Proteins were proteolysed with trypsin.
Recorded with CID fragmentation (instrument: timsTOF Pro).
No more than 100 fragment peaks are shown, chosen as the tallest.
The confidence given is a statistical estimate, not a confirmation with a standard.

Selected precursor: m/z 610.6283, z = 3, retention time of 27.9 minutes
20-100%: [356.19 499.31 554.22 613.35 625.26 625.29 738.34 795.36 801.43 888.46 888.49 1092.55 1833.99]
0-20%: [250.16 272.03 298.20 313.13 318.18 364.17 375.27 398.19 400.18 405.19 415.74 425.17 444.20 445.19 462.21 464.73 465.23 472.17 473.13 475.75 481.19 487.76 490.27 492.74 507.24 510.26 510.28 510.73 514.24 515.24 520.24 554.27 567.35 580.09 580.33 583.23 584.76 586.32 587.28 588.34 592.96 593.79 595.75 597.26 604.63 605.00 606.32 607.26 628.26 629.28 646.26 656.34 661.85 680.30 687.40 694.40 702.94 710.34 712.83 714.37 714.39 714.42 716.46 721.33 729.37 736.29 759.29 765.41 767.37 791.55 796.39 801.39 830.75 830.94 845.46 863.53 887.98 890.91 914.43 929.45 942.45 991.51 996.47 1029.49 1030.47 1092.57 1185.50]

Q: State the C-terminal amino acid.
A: Arginine, i.e. R.

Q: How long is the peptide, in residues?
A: 16 residues long.

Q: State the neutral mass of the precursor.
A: Result 1828.863 Da; calc: (m/z − 1.00728) × 3.

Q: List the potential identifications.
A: HC[Carbamidomethyl]QQAIGFSSTNPNIR, 0.99

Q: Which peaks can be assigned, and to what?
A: 250.16 [y4²⁺], 313.13 [b5²⁺], 398.19 [b7²⁺], 400.18 [int. STNP], 499.31 [y4], 515.24 [b9²⁺], 554.22 [b4], 597.26 [a5], 604.63 [prec-H2O³⁺], 613.35 [y5], 625.26 [b5], 714.39 [y6], 738.34 [b6], 767.37 [a7], 795.36 [b7], 801.43 [y7], 888.46 [y8], 942.45 [b8], 1092.55 [y10]

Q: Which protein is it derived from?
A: DNA-directed RNA polymerase D subunit 2b (NRPD2b, Q9LV32), residues 668 to 683 (other genes whose proteins hold it: 7).